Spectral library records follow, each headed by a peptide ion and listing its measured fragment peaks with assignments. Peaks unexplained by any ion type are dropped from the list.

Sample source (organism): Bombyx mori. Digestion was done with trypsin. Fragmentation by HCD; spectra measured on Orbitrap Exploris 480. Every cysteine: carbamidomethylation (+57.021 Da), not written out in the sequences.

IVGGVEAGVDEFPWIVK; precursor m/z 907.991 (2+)
157.098 7 int. VG
185.165 92 a2
213.160 41 b2
214.119 35 int. VGG
229.118 8 int. VE
246.182 17 y2
270.182 8 b3
284.140 22 int. PW
299.209 12 a4
300.156 8 int. VEA
313.188 22 int. VGGV
327.204 40 b4
343.162 22 int. GGVE
359.267 13 y3
397.225 32 int. PWI
398.280 20 a5
426.272 8 b5
496.293 14 int. PWIV
642.400 100 y5
789.471 25 y6
918.513 21 y7
1033.540 48 y8
1132.604 17 y9
1189.629 74 y10
1260.666 55 y11
1371.698 11 y12-H2O
1389.709 48 y12
1602.826 38 y15
Estimated confidence: almost certain

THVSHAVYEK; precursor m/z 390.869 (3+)
129.103 100 y1-H2O
130.087 48 y1-NH3
136.076 71 imm Y
147.113 60 y1
239.114 19 b2
258.145 14 y2-H2O
281.641 22 b5++
317.159 15 b6++
439.219 18 y3
538.287 10 y4
609.328 13 y5
633.304 15 b6
Estimated confidence: almost certain

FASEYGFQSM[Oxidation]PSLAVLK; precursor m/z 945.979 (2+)
191.118 44 a2
219.114 58 b2
260.198 42 y2
288.136 20 b3-H2O
306.146 31 b3
369.215 23 int. PSLA
417.180 22 b4-H2O
430.305 26 y4
727.475 100 y7
897.546 32 y9-CH4SO
961.541 38 y9
1089.598 28 y10
1229.690 52 y12-CH4SO
1293.683 42 y12
1456.762 21 y13
Estimated confidence: highly likely